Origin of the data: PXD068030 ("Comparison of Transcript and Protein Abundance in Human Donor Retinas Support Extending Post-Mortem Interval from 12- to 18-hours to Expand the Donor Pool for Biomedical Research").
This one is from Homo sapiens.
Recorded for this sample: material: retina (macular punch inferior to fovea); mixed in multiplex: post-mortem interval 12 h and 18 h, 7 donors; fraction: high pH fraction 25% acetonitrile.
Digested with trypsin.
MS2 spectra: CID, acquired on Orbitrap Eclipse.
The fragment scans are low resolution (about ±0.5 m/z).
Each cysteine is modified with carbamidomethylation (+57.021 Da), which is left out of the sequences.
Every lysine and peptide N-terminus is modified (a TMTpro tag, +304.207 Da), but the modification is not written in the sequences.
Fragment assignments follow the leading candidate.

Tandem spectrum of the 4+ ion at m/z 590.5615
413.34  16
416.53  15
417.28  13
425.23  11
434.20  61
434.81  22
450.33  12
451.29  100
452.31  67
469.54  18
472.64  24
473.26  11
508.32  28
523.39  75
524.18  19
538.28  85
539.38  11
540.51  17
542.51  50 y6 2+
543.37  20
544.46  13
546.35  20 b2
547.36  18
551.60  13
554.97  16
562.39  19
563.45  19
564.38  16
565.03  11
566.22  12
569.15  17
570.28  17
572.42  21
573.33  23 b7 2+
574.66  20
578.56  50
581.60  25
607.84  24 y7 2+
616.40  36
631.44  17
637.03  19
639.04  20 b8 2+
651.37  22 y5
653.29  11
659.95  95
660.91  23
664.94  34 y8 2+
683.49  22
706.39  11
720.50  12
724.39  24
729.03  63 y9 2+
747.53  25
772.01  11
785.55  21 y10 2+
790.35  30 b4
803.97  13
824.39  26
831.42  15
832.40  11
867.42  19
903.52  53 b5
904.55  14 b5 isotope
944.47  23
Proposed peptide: LQDEIQNMKEEM(+15.99)AR
Match probability: 98%
Runners-up: nothing close
Mods: oxidation on M12
Explained intensity: 22%
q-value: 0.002
Protein: Vimentin (VIM, P08670)
Protein positions: 365-378
Observed mass: 2358.217 Da
Residues whose order the peaks leave open: L1-Q2, D3-E4, E10-R14